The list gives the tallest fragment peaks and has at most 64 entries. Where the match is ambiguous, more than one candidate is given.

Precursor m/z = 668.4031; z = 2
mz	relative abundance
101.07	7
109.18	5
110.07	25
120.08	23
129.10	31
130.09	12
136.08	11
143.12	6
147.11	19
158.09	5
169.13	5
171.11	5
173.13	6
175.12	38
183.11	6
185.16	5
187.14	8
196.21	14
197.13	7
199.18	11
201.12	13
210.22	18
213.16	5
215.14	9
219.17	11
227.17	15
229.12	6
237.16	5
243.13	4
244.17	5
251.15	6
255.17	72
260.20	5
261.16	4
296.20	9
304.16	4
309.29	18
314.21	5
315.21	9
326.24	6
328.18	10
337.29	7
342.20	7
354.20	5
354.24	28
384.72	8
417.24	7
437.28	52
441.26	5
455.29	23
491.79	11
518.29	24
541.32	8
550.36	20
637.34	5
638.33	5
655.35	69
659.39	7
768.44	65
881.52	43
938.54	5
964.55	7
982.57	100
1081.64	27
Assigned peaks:
ion	m/z
y1 +R	175.12
y2 +E	304.16
y3 +L	417.24
y4 +T	518.29
y5 +H	655.35
y5++	328.18
y6 +L	768.44
y6++	384.72
y7 +L	881.52
y7++	441.26
y8 +T	982.57
y8++	491.79
y9 +V	1081.64
y9++	541.32
b2 +[Formyl]-IL	255.17
b3 +V	354.24
b4 +T	455.29
y1-NH3	158.09
y5-H2O	637.34
y5-NH3	638.33
y8-H2O	964.55
b2-H2O	237.16
b4-H2O	437.28
b5-H2O	550.36
a2	227.17
a3	326.24
p-H2O++	659.39
internal VT-CO	173.13
internal VT-H2O	183.11
internal LV-CO	185.16
internal TL-CO	187.14
internal TL-H2O	197.13
internal VT	201.12
internal LV	213.16
internal TL	215.14
internal LE	243.13
internal LH	251.15
internal LVT-H2O	296.20
internal LVT	314.21
H immonium	110.07
Suggested sequence: [Formyl]-ILVTLLHTLER
Confidence in the match: 0.90
PTMs: formylation on the N-terminus
Elemental formula: C61H106N16O17
Calculated mass: 1334.7922 Da
Precursor error: -0.4 ppm
Bond coverage: 9 of 10
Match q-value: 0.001
Source protein: Acetyl-CoA acetyltransferase, cytosolic (ACAT2, Q9BWD1)
Precursor neutral mass: 1334.792 Da

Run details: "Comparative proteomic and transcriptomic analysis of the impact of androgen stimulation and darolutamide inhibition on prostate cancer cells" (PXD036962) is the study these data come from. organism=Homo sapiens. Recorded for this sample: strain: VCaP; material: prostate cancer cell line. The enzyme used for digestion was trypsin. Acquisition: HCD on Q Exactive Plus.